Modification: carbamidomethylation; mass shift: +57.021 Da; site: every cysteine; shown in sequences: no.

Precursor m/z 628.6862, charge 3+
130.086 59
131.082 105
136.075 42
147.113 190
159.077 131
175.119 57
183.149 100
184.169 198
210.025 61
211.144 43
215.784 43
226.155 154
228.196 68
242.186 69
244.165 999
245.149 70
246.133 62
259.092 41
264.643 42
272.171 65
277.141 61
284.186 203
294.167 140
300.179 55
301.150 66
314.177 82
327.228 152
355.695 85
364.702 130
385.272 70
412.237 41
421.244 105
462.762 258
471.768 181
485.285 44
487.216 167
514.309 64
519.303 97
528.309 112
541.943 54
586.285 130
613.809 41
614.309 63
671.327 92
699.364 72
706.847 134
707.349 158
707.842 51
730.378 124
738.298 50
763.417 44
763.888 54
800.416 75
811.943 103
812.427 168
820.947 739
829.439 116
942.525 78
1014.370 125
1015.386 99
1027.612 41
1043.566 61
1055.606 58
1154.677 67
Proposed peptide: HRPHVTLTLVGEKGDPK, 0.99
Modifications: none; Molecular formula: C83H138N26O24; Precursor error: -0.5 ppm; Protein match: PhoD-like phosphatase metallophosphatase domain-containing protein (Esi_0166_0065, D7FMC9); Organism: Ectocarpus siliculosus
Annotated peaks: 130.09 y1-NH3, 147.11 y1, 226.16 y2-H2O, 244.17 y2, 264.64 b4 2+, 277.14 b2-NH3, 294.17 b2, 301.15 int. KGD, 314.18 b5 2+, 355.70 b6-H2O 2+, 364.70 b6 2+, 412.24 b7-H2O 2+, 421.24 b7 2+, 462.76 b8-H2O 2+, 471.77 b8 2+, 519.30 b9-H2O 2+, 528.31 b9 2+, 730.38 y7, 811.94 b15-H2O 2+, 820.95 b15 2+, 829.44 y8, 942.53 b8, 1027.61 a9, 1043.57 y10, 1055.61 b9, 1154.68 b10

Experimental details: Organism: Ectocarpus siliculosus. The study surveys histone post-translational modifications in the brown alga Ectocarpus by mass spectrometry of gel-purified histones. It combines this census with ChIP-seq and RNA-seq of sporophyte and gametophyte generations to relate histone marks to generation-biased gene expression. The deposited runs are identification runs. The sample: strain: Ec32; material: histones from isolated nuclei; extract: acid-extracted histones, SDS-PAGE gel band, protease digest. The protease here was trypsin. The instrument in this experiment was Q Exactive HF-X; ions were fragmented by HCD.